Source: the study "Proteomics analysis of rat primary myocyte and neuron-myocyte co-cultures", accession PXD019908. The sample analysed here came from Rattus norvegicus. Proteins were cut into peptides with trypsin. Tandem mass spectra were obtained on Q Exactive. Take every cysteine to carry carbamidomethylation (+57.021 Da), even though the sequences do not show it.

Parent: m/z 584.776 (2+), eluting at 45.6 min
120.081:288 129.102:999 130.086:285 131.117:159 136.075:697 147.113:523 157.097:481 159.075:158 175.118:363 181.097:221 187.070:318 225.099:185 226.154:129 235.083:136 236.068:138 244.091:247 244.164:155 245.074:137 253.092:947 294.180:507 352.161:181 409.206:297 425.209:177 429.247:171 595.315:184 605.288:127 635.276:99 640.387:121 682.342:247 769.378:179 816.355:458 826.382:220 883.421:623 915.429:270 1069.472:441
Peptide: VGEGGSSSVDFK
Confidence in the match: 99%
Modifications: none
Molecular formula: C49H77N13O20
Calculated mass: 1167.5408 Da
Matched intensity: 55%
Backbone bonds with an ion: 10 of 11
Measured neutral mass: 1167.537 Da
Matched peaks: 120.081 -> imm. F; 129.102 -> a2; 130.086 -> y1-17; 147.113 -> y1; 157.097 -> b2; 159.075 -> int GE-28; 187.070 -> int GE; 244.091 -> int GEG; 294.180 -> y2; 409.206 -> y3; 595.315 -> y5; 682.342 -> y6; 769.378 -> y7; 826.382 -> y8; 883.421 -> y9; 1069.472 -> y11